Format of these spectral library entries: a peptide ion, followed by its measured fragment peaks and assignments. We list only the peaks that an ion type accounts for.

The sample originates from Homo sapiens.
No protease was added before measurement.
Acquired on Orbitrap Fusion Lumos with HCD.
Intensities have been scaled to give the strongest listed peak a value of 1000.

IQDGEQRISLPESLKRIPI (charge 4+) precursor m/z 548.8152
peak 225.123 68 <b2-NH3>
peak 229.154 156 <y2>
peak 242.149 131 <b2>
peak 413.777 68 <y7++>
peak 526.825 297 <y9++>
peak 550.673 52 <y14+++>
peak 551.006 95 <y14+++ isotope>
peak 612.694 214 <y16+++>
peak 626.433 100 <y5>
peak 651.036 1000 <y17+++>
peak 687.720 120 <b18+++>
peak 693.722 554 <y18+++>
peak 739.522 55 <y6>
peak 826.552 105 <y7>
peak 955.586 54 <y8>
peak 1010.489 58 <b9-NH3>
peak 1027.517 83 <b9>
peak 1052.645 180 <y9>
Reliability: very strong, 99%

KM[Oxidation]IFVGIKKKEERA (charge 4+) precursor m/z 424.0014
peak 120.081 402 <Imm-F>
peak 375.198 109 <y3>
peak 389.220 206 <b3>
peak 419.743 103 <parent-NH3++++>
peak 419.994 121 <parent-NH3++++ isotope>
peak 420.246 109 <parent-NH3++++ 2nd isotope>
peak 444.767 284 <y7++>
peak 472.291 79 <b4-CH4SO>
peak 501.305 114 <y8++>
peak 504.240 111 <y4>
peak 519.263 82 <b4-NH3>
peak 529.819 1000 <y9++>
peak 536.289 283 <b4>
peak 579.352 266 <y10++>
peak 632.335 224 <y5>
peak 652.888 141 <y11++>
peak 760.430 216 <y6>
Reliability: very strong, 99%